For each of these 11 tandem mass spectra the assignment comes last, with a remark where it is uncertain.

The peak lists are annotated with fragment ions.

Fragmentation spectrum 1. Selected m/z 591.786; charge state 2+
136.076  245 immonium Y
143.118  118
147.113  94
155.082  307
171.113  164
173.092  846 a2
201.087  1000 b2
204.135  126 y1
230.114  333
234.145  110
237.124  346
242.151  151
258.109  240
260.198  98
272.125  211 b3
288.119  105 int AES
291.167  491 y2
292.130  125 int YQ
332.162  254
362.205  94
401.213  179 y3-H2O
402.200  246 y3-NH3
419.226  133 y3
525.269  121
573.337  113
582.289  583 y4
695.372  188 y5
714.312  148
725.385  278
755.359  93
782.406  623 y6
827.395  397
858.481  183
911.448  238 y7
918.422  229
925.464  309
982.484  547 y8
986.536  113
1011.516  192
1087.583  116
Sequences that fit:
1. AEAESLYQSK[Carbamidomethyl] (0.35)

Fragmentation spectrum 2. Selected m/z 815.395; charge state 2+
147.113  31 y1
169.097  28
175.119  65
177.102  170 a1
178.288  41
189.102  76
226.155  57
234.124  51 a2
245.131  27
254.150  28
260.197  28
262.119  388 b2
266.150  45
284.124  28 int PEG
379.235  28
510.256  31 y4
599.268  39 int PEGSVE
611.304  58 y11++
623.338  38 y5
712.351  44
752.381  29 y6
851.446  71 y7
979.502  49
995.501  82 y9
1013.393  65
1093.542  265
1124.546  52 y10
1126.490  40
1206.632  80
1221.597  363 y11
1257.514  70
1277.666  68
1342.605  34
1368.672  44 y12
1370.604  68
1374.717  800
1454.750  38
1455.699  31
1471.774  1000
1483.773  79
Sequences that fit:
1. [Carbamidomethyl]-FGFPEGSVELYAEK (0.70)

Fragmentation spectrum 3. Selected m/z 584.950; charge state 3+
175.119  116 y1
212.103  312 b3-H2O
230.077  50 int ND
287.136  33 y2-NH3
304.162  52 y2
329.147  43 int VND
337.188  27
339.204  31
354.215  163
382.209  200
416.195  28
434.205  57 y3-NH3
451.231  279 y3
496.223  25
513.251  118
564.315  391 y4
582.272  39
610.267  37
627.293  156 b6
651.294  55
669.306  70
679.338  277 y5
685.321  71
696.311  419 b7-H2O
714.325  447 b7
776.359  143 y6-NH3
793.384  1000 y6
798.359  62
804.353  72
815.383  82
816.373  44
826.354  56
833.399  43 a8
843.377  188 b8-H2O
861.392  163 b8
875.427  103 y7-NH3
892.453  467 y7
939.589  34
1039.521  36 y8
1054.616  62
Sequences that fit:
1. ATGIM[Oxidation]HSFVNDIFER (0.75)

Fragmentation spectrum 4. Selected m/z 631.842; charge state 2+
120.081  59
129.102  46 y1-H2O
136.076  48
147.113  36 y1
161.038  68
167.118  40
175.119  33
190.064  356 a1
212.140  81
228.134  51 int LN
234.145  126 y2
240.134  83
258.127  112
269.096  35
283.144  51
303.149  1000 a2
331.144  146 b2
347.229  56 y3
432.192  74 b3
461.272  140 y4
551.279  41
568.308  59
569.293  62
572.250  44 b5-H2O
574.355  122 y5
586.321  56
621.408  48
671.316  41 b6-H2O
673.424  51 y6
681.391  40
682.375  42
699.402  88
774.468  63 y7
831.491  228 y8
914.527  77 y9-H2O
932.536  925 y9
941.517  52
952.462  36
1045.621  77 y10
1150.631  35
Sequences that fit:
1. [Carbamidomethyl]-C[Carbamidomethyl]ITGTVLNISK (0.75)

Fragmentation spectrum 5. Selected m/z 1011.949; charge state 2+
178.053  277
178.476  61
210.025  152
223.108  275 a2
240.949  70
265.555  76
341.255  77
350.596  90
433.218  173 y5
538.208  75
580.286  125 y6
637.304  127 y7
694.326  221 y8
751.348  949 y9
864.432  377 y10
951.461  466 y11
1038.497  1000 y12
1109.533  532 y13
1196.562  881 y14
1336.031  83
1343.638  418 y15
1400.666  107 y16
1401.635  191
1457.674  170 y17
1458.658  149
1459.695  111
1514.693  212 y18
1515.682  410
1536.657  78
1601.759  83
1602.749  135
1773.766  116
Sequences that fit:
1. SYGGGSGGGFSASSLGGGFGGGSR (0.99)
Modifications: none; Monoisotopic mass: 2021.8827 Da

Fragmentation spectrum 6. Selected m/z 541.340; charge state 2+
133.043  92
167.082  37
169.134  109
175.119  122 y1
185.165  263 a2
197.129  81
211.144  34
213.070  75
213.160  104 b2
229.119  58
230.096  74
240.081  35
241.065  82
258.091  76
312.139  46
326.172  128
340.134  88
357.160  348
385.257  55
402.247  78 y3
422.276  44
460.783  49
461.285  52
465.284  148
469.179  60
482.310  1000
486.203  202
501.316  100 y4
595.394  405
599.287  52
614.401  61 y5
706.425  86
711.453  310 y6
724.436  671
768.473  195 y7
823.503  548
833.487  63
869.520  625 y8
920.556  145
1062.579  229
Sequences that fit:
1. LVTGPLVINR (0.99)
Modifications: none; Monoisotopic mass: 1080.6655 Da

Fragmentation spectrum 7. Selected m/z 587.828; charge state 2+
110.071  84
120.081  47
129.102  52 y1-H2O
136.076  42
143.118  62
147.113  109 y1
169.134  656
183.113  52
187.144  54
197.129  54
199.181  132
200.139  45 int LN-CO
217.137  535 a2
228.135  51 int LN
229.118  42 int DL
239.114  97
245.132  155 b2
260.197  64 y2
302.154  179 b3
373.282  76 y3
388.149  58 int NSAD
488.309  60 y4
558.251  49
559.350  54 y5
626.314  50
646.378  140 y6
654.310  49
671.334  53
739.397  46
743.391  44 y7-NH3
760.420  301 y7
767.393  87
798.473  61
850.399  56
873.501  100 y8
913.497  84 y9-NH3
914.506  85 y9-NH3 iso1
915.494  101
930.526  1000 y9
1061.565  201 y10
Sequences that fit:
1. LMGLNSADLLK (0.99)
Modifications: none; Monoisotopic mass: 1173.6427 Da

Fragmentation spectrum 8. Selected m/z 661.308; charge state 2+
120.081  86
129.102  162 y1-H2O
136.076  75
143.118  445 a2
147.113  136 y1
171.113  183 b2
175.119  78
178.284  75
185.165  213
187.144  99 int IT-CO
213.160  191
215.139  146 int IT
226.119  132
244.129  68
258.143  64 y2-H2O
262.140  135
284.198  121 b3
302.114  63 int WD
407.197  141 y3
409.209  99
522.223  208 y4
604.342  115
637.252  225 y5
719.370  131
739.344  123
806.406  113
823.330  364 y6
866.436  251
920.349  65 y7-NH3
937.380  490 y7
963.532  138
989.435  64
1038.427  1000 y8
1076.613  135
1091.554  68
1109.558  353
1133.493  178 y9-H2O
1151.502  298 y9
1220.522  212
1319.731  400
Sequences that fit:
1. GIITNWDDMEK (0.99)
Modifications: none; Monoisotopic mass: 1320.6020 Da

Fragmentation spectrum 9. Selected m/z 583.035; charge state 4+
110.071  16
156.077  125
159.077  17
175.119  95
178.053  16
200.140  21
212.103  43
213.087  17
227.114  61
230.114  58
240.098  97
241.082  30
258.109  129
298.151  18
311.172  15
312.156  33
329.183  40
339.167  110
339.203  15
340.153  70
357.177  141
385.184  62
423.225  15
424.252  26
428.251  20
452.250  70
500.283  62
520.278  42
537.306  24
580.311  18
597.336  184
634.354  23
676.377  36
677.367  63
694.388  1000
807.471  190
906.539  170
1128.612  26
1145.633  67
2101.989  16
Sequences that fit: unidentified

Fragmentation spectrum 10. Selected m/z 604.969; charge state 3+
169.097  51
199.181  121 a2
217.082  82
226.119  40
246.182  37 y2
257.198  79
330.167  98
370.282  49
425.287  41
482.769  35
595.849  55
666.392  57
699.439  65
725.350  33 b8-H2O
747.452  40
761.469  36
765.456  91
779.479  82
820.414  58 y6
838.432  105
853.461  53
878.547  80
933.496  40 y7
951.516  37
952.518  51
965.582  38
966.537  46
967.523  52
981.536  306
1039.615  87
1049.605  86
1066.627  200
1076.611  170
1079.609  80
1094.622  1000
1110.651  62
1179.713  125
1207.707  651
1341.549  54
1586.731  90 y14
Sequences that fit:
1. LISGAEDGHIC[Carbamidomethyl]IWDVK (0.70)

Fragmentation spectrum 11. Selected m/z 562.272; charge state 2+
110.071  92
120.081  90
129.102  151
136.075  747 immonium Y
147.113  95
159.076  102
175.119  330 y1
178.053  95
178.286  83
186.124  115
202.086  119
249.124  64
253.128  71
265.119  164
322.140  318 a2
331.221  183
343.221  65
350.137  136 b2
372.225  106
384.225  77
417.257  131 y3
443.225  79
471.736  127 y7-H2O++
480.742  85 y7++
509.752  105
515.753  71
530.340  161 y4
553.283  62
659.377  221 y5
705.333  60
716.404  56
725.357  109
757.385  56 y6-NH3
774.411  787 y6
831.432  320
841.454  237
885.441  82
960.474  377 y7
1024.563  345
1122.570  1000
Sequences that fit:
1. YE[Carbamidomethyl]DEINKR (0.65)
2. [Carbamidomethyl]-YEDEINKR (0.10)
Same sequence; the site is what is uncertain.

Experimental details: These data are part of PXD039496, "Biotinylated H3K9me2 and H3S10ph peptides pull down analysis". Taxon: Mus musculus. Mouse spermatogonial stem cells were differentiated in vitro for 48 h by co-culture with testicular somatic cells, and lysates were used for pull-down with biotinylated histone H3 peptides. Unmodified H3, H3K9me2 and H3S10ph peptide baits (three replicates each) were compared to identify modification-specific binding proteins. The protease used was trypsin. Instrument of acquisition: Orbitrap Fusion Lumos. Note that fragments of known charge are reported as if singly charged.